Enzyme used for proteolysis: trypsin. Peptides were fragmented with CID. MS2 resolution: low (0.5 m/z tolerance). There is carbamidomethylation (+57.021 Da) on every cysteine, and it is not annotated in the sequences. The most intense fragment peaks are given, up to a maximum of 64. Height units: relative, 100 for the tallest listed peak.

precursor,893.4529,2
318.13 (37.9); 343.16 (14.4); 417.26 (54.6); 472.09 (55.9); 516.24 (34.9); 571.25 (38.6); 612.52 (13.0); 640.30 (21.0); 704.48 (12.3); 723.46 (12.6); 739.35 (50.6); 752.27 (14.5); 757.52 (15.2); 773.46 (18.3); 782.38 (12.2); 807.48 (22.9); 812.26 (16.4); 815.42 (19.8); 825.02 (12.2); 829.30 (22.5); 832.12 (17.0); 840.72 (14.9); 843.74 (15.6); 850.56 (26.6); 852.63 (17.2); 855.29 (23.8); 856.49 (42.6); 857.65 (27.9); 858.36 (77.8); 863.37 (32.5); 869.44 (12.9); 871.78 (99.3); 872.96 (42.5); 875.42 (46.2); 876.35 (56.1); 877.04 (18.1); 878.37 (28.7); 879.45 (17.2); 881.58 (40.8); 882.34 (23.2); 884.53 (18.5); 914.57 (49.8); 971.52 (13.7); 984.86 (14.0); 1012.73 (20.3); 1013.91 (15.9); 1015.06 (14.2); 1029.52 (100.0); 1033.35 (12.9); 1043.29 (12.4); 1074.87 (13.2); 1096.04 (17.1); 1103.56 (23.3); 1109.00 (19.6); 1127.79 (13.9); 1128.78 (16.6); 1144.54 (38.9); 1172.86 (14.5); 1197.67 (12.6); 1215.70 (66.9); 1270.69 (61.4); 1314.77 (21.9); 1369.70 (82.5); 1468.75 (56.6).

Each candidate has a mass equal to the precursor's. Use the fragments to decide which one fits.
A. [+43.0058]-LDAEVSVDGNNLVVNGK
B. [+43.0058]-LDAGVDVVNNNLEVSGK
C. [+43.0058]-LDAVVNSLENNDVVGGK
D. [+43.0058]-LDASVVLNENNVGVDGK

Best fit: A

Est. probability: 0.90
Annotated peaks: 318.13: y3, 343.16: b3, 417.26: y4, 472.09: b4, 516.24: y5, 571.25: b5, 640.30: b6-H2O, 739.35: b7-H2O, 757.52: b7, 815.42: y16²⁺, 884.53: parent-H2O²⁺, 914.57: y9, 1029.52: y10, 1197.67: y12-H2O, 1215.70: y12, 1270.69: b12, 1314.77: y13, 1369.70: b13, 1468.75: b14